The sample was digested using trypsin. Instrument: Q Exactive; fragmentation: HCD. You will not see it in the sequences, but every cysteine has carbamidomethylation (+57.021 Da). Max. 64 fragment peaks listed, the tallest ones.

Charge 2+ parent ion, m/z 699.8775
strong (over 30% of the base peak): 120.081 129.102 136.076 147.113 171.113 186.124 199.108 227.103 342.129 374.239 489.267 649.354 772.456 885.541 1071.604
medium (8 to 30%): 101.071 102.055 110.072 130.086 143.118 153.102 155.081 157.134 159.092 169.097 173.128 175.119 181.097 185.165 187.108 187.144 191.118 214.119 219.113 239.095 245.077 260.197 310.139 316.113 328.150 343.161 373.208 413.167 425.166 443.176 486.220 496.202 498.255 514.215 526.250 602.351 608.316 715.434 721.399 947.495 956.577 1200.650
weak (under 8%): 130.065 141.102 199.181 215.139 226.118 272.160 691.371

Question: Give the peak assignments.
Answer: immonium E = 102.06, y1-H2O = 129.10, y1-NH3 = 130.09, y1 = 147.11, a2 = 171.11, b2-H2O = 181.10, b2 = 199.11, internal PE = 227.10, internal ED = 245.08, y2 = 260.20, b3-H2O = 310.14, internal EDA = 316.11, b3 = 328.15, internal PED = 342.13, internal LDGG = 343.16, y4 = 374.24, internal PEDA = 413.17, b4-H2O = 425.17, b4 = 443.18, a5 = 486.22, y5 = 489.27, b5-H2O = 496.20, b5 = 514.22, internal PEDAL = 526.25, y6 = 602.35, y13++ = 649.35, y7 = 715.43, y8 = 772.46, y9 = 885.54, y10 = 956.58, y11 = 1071.60, y12 = 1200.65

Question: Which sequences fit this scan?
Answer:
  TPEDALGLLDGGLK, probability 99%

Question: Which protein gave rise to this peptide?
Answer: PTS system IIB component (COPRO5265_1499, B5Y677, Coprothermobacter proteolyticus), residues 83 to 96.